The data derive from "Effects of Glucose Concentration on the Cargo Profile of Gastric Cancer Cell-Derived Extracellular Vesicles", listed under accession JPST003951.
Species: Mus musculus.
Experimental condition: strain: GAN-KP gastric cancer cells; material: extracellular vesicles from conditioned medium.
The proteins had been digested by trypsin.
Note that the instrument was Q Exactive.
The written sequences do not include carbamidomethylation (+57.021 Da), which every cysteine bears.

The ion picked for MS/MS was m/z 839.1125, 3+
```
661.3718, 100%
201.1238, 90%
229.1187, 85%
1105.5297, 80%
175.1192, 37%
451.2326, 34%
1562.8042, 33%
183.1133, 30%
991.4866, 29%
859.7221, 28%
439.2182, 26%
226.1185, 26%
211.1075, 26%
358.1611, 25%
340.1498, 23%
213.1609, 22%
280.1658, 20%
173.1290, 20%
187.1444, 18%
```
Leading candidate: EVEVLATITLNNLNDNTPLFER (fairly confident, 90%)
Molecular formula: C110H179N29O38 | Calculated monoisotopic mass: 2514.2966 Da | Precursor mass error: +7.6 ppm | Bonds covered: 7 of 21 | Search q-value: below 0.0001 | From protein: FAT atypical cadherin 1 (Fat1, A0A1L1SQU7) | Position in protein: 551-572 | Residues whose order the peaks leave open: E1-V2, V4-L13, D15-T17, P18-L19, F20-E21
Ions assigned:
```
661.3718, 100% y5
201.1238, 90% a2
229.1187, 85% b2
1105.5297, 80% y9
175.1192, 37% y1
451.2326, 34% y3
1562.8042, 33% n/a
183.1133, 30% n/a
991.4866, 29% y8
859.7221, 28% n/a
439.2182, 26% b4-H2O
226.1185, 26% y3++
211.1075, 26% b2-H2O
358.1611, 25% b3
340.1498, 23% b3-H2O
213.1609, 22% int VL
280.1658, 20% n/a
173.1290, 20% n/a
187.1444, 18% n/a
```